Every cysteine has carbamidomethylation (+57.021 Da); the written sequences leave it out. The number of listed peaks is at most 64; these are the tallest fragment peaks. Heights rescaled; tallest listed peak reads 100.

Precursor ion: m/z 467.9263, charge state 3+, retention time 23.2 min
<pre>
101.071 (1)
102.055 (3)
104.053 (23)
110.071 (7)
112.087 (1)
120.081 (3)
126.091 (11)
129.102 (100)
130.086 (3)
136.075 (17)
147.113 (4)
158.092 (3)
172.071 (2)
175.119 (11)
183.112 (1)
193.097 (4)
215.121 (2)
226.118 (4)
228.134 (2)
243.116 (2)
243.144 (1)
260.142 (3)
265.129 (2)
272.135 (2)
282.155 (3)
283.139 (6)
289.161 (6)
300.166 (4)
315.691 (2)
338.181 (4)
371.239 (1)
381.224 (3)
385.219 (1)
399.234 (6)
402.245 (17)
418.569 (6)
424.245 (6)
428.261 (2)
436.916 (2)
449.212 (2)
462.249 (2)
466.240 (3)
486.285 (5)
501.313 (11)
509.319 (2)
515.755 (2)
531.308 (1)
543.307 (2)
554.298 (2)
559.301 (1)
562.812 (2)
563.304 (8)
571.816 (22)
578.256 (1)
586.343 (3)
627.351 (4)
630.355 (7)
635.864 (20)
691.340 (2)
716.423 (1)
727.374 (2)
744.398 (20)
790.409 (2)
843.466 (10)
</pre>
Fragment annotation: [(175.119, "y1+ +R"), (289.161, "y2+ +N"), (402.245, "y3+ +L"), (501.313, "y4+ +V"), (630.355, "y5+ +E"), (744.398, "y6+ +N"), (843.466, "y7+ +V"), (486.285, "y8++ +K"), (543.307, "y9++ +N"), (571.816, "y10++ +G"), (635.864, "y11++ +K"), (424.245, "y11+++"), (260.142, "b2+ +MK"), (559.301, "b5+ +GNK"), (158.092, "y1-NH3+"), (272.135, "y2-NH3+"), (385.219, "y3-NH3+"), (727.374, "y6-NH3+"), (562.812, "y10-H2O++"), (563.304, "y10-NH3++"), (627.351, "y11-NH3++"), (243.116, "b2-NH3+"), (531.308, "a5+"), (462.249, "precursor-NH3+++"), (172.071, "internal GN"), (228.134, "internal LN"), (243.144, "internal NK"), (300.166, "internal KGN"), (399.234, "internal GNKV"), (428.261, "internal KGNK"), (102.055, "imm E"), (104.053, "imm M"), (112.087, "imm R-NH3")]
Call: MKGNKVNEVLNR
Confidence: 99%
Other candidates: n/a
Modified residues: none
Monoisotopic mass: 1400.7558 Da
Bonds covered: 11 of 11
From protein: GTP-binding protein 4 (GTPBP4, Q9BZE4)
Protein's organism: Homo sapiens
Precursor neutral mass: 1400.757 Da
Residues whose order the peaks leave open: none

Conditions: Organism of origin: Homo sapiens. enzyme=trypsin. Fragmentation mode: HCD.